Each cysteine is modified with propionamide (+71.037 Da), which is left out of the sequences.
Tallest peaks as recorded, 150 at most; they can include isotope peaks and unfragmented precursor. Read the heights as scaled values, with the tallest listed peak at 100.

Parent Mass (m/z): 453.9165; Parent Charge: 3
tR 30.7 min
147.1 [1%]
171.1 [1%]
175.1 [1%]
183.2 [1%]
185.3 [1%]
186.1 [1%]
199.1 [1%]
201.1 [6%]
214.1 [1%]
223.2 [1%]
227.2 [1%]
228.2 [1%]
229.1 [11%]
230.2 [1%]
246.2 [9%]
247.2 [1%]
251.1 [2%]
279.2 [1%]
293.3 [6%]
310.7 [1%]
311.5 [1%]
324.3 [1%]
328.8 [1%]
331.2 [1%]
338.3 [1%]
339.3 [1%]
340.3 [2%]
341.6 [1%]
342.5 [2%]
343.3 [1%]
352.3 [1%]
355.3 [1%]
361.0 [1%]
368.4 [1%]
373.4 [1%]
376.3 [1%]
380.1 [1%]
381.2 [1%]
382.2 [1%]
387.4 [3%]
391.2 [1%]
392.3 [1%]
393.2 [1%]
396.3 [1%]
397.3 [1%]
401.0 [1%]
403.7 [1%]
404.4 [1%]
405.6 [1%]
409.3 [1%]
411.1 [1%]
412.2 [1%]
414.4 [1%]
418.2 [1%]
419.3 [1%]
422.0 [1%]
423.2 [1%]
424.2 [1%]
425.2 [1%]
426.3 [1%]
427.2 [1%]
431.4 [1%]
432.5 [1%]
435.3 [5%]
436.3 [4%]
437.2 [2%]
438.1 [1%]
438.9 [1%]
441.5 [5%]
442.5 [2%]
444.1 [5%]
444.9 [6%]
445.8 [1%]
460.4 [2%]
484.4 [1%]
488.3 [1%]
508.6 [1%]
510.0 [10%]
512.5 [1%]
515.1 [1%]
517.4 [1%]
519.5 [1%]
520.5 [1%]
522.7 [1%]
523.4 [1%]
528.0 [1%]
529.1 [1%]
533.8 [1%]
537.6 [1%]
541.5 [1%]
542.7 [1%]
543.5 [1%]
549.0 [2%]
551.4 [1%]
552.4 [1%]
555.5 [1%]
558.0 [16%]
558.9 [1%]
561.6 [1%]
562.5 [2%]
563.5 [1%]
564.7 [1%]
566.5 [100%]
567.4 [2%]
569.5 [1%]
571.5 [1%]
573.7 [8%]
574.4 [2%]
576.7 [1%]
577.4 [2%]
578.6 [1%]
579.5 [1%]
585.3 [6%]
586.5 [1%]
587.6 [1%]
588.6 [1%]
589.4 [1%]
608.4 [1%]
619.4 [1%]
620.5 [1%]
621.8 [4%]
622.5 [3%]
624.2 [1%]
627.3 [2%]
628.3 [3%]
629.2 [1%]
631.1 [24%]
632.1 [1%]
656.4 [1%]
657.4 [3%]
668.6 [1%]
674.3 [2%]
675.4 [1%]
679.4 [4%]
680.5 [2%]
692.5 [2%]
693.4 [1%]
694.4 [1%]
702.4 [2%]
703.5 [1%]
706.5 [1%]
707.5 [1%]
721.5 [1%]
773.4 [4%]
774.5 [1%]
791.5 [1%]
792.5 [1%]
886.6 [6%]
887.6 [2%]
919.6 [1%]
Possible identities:
1. VEIVKVDSEDVK, 99%
Modified residues: none; Chemical formula: C59H102N14O22; Precursor mass error: -1.2 ppm; Share of listed intensity explained: 50%; Bonds covered: 5 of 11; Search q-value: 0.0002; Measured neutral mass: 1358.728 Da
Peak assignments: [(246.2, "y2 +VK"), (460.4, "y8(2+)"), (510.0, "y9(2+) +V"), (566.5, "y10(2+) +I"), (631.1, "y11(2+) +E"), (229.1, "b2 +VE"), (558.0, "b10(2+)"), (773.4, "y7-H2O"), (621.8, "y11-H2O(2+)"), (201.1, "a2"), (774.5, "y7-H2O 13C")]

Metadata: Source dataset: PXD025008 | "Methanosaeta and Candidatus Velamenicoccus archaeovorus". Experimental condition: run type: fraction series; organism: Methanosaeta and Candidatus Velamenicoccus archaeovorus (enrichment culture); material: cells; medium: methanogenic medium with limonene as carbon source; extract: 10 000 S pellet (10kS cells); fraction: gel slice 02. Protein digestion was performed with trypsin. Tandem mass spectra were obtained on LTQ Orbitrap Velos by means of CID fragmentation. Expect fragment mass errors of up to 0.5 m/z.